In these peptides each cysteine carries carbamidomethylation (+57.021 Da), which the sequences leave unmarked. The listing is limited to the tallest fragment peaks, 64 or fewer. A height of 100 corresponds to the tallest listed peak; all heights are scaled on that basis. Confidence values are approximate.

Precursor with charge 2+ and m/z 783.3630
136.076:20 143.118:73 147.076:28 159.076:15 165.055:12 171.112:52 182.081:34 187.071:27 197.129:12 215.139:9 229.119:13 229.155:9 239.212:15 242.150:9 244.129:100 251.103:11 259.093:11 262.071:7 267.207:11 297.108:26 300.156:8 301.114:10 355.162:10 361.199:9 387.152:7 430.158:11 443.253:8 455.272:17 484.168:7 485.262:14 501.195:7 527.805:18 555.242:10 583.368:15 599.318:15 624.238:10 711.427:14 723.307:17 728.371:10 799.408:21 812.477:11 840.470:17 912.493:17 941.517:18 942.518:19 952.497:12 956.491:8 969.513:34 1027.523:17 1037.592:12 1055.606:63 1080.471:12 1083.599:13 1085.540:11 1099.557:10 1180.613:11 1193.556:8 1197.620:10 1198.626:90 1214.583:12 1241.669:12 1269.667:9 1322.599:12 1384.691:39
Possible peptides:
  GEEGNHVGSAAALEPQ (90%)
Molecular formula: C64H100N20O26; Calculated monoisotopic mass: 1564.7118 Da; Precursor error: -0.2 ppm; Backbone bonds with an ion: 7 of 15; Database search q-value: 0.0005; Protein: 2-oxoisovalerate dehydrogenase subunit alpha, mitochondrial (bckd-1A, O45924); Neutral mass: 1564.711 Da; Specificity: one end was not made by the enzyme
Annotation:
136.076 20 ?
143.118 73 ?
147.076 28 y_1
159.076 15 a_2
165.055 12 ?
171.112 52 ?
182.081 34 ?
187.071 27 b_2
197.129 12 ?
215.139 9 ?
229.119 13 ?
229.155 9 ?
239.212 15 ?
242.150 9 ?
244.129 100 y_2
251.103 11 ?
259.093 11 ?
262.071 7 ?
267.207 11 ?
297.108 26 ?
300.156 8 ?
301.114 10 ?
355.162 10 y_3-H2O
361.199 9 ?
387.152 7 ?
430.158 11 ?
443.253 8 ?
455.272 17 ?
484.168 7 ?
485.262 14 ?
501.195 7 ?
527.805 18 ?
555.242 10 ?
583.368 15 ?
599.318 15 ?
624.238 10 b_6
711.427 14 ?
723.307 17 b_7
728.371 10 ?
799.408 21 ?
812.477 11 ?
840.470 17 ?
912.493 17 ?
941.517 18 ?
942.518 19 ?
952.497 12 ?
956.491 8 ?
969.513 34 ?
1027.523 17 ?
1037.592 12 ?
1055.606 63 ?
1080.471 12 b_12
1083.599 13 ?
1085.540 11 ?
1099.557 10 ?
1180.613 11 ?
1193.556 8 b_13
1197.620 10 ?
1198.626 90 ?
1214.583 12 ?
1241.669 12 ?
1269.667 9 ?
1322.599 12 b_14
1384.691 39 ?

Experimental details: The origin of the sample is Caenorhabditis elegans. The sample: strain: syp-4::ha(ie29); gfp::cosa-1(meIs8); genotype: HA-tagged SYP-4, GFP-tagged COSA-1; material: meiotic nuclei from germline; time: young adult (48 hours after L1); medium: peptone-enriched nematode growth medium with E. coli OP50; treatment: bait: anti-HA antibody (SYP-4::HA); extract: anti-HA immunoprecipitation, in-gel digestion. Proteolytic enzyme: chymotrypsin.